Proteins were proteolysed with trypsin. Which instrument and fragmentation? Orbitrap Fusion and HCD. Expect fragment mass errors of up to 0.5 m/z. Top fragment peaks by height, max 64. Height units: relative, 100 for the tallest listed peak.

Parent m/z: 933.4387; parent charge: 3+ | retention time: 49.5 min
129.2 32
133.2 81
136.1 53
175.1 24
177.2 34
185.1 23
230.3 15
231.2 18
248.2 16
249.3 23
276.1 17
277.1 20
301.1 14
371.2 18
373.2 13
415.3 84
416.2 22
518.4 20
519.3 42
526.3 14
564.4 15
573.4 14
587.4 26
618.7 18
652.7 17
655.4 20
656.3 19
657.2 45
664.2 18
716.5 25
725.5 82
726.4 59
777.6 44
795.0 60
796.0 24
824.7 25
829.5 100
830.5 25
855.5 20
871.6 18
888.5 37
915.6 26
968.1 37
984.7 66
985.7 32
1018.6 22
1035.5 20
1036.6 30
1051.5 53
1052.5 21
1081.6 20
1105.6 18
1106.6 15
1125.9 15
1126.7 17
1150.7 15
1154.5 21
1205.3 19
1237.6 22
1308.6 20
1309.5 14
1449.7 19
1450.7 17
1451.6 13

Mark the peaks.
136.1 immonium Y, 175.1 y1, 230.3 y4++, 248.2 a2, 276.1 b2, 373.2 b3-NH3, 587.4 y5, 664.2 b12++, 824.7 b15++, 871.6 y8-NH3, 888.5 y8, 968.1 y17++, 1018.6 y18++, 1051.5 y9, 1052.5 y9 isotope, 1125.9 y20++, 1150.7 y10, 1154.5 y21++, 1205.3 y22++, 1237.6 y11, 1308.6 y12, 1309.5 y12 isotope

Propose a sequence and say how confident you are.
1) QFNTGSQTADNYYASVYSVDQGVKR (confidence 99%)

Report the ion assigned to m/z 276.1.
It is b2 at m/z 276.1: the first 2 residues (QF), charge 1+.

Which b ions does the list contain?
b2, b12 and b15.

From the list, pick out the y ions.
y1, y4, y5, y8, y9, y10, y11, y12, y17, y18, y20, y21 and y22.